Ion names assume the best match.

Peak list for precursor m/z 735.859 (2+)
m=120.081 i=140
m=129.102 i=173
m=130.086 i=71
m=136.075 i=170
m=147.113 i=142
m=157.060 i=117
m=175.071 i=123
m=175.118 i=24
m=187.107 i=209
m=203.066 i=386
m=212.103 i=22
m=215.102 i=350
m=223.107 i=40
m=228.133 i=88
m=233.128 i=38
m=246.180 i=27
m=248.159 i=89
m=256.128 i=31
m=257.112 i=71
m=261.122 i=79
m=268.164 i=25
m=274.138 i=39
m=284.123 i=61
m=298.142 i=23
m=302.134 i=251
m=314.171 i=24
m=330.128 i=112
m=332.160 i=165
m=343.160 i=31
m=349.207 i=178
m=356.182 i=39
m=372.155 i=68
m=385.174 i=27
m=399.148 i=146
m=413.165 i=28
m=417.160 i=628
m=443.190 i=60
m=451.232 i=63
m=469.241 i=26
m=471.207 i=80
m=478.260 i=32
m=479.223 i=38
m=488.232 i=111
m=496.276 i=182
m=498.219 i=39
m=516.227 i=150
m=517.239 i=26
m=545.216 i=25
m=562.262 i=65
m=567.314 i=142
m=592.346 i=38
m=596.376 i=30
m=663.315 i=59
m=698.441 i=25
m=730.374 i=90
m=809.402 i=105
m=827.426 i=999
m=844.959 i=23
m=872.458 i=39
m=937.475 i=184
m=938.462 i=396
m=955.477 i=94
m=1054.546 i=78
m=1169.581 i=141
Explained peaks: {"y1": 147.113, "y2": 248.159, "y3": 349.207, "y4": 496.276, "y5": 567.314, "y6": 730.374, "y7": 827.426, "y8": 955.477, "y9": 1054.546, "y10": 1169.581, "b2": 203.066, "b3": 302.134, "b4": 417.160, "b5": 516.227, "y1-H2O": 129.102, "y1-NH3": 130.086, "y4-H2O": 478.260, "y8-H2O": 937.475, "y8-NH3": 938.462, "y8-H2O++": 469.241, "b3-H2O": 284.123, "b4-H2O": 399.148, "b5-H2O": 498.219, "a2": 175.071, "a3": 274.138, "a5": 488.232, "internal-DV-CO": 187.107, "internal-DV": 215.102, "internal-VQ": 228.133, "internal-PY-CO": 233.128, "internal-PY": 261.122, "internal-VDV": 314.171, "internal-DVD": 330.128, "internal-PYA": 332.160, "internal-DVQ": 343.160, "Imm-F": 120.081, "Imm-Y": 136.075}
Peptide: SDVDVQPYAFTTK
Estimated confidence: confident
Alternative assignments: -
Explained intensity: 84%
Bonds covered: 11 of 12
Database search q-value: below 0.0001
From protein: Nucleolar GTP-binding protein 1 (NOG1, Q02892)
Taxon: Saccharomyces cerevisiae
Order taken from the database: S1-D2

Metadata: Sample: Saccharomyces cerevisiae. Conditions of this sample: strain: S288c (ATCC 204508); material: tryptic digest of whole cells with spiked-in protein digests; spike-in mixture: sample 1. The proteins were cleaved with trypsin. Data were collected with HCD fragmentation on Q Exactive.